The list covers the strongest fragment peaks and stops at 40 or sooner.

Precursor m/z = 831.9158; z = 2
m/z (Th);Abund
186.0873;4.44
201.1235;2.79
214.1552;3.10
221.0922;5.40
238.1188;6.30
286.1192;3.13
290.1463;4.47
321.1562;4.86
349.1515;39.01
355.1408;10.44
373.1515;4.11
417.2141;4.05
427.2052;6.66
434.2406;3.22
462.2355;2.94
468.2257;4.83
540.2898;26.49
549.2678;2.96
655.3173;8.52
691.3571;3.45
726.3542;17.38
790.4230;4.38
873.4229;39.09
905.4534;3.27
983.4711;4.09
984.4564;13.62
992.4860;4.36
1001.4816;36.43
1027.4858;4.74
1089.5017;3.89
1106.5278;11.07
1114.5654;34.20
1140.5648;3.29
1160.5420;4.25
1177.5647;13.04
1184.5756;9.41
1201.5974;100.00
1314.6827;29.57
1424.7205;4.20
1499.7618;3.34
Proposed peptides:
#1 YGQISLQFADLHDR 0.99
Elemental formula: C74H111N21O23 | Monoisotopic mass: 1661.8162 Da | Share of listed intensity explained: 81% | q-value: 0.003 | From protein: Acetyl-CoA carboxylase (ACC1, Q00955) | Location: 2086-2099 | Species: Saccharomyces cerevisiae | Cleavage: one end was not made by the enzyme | Residues the ladder does not order: D13-R14
Fragment assignments: 186.0873 [int. GQ], 201.1235 [int. IS], 221.0922 [b2+], 290.1463 [y2+], 321.1562 [a3+], 349.1515 [b3+], 427.2052 [y3+], 434.2406 [a4+], 462.2355 [b4+], 540.2898 [y4+], 549.2678 [b5+], 655.3173 [y5+], 726.3542 [y6+], 873.4229 [y7+], 983.4711 [y8-H2O+], 984.4564 [y8-NH3+], 1001.4816 [y8+], 1114.5654 [y9+], 1184.5756 [y10-NH3+], 1201.5974 [y10+], 1314.6827 [y11+], 1424.7205 [y12-H2O+], 1499.7618 [y13+]

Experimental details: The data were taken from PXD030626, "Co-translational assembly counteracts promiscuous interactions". The material is from Saccharomyces cerevisiae. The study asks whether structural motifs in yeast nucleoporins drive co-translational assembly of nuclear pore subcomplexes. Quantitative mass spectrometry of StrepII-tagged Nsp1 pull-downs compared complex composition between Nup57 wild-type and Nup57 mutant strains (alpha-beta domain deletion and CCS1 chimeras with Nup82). Sample details: material: affinity pull-down eluate. Digestion protease: trypsin. Acquisition was done on Orbitrap Fusion Lumos. These are deconvoluted peaks, so an ion of higher charge, the precursor included, can appear at its 1+ m/z.